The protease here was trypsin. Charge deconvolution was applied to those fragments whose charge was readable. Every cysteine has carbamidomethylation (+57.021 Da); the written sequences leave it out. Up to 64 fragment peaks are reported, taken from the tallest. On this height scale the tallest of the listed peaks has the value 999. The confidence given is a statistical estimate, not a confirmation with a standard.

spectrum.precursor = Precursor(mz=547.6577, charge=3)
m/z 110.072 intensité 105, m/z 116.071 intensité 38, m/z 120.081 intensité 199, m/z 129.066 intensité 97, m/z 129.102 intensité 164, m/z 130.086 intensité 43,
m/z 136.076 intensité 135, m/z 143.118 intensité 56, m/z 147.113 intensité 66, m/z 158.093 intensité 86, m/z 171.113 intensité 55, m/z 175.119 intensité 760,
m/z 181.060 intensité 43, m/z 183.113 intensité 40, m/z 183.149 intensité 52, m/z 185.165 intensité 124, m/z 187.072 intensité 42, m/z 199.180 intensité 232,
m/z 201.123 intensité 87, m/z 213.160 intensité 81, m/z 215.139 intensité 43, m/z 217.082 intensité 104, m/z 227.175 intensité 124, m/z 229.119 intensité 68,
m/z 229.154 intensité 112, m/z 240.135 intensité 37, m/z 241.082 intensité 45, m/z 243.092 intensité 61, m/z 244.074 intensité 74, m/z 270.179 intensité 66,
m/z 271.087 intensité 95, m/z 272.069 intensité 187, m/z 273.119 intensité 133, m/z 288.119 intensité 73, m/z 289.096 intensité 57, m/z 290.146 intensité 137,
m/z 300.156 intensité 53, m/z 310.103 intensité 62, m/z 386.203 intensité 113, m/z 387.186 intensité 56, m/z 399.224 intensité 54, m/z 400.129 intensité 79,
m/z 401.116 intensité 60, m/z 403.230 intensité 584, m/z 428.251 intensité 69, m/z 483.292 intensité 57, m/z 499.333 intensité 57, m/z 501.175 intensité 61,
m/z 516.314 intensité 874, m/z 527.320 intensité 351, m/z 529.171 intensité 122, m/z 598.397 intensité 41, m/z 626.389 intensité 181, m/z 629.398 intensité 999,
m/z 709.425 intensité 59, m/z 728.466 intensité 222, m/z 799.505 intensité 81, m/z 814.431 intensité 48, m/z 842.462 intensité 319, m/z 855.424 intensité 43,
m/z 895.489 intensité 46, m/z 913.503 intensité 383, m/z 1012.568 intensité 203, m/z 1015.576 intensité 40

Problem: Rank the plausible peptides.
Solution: {"KEGLVVTDAVIILDR": "99%"}

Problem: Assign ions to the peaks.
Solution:
internal-GL-28	143.118
y_1-17	158.093
internal-GL	171.113
y_1	175.119
internal-VT-18	183.113
internal-LV-28	185.165
internal-EG	187.072
internal-II-28	199.180
internal-VT	201.123
internal-LV	213.160
internal-TD	217.082
internal-II	227.175
internal-LD	229.119
b_2-18	240.135
internal-GLV	270.179
y_2-17	273.119
internal-TDA	288.119
y_2	290.146
internal-EGL	300.156
y_3-17	386.203
internal-VTDA	387.186
internal-EGLV	399.224
y_3	403.230
b_4	428.251
y_4	516.314
b_5	527.320
a_6	598.397
b_6	626.389
y_5	629.398
b_7-18	709.425
y_6	728.466
y_7	799.505
b_8	842.462
b_9-18	895.489
b_9	913.503
b_10	1012.568
y_9	1015.576

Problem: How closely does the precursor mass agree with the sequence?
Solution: The error is +0.2 ppm relative to the theoretical m/z of 547.6576.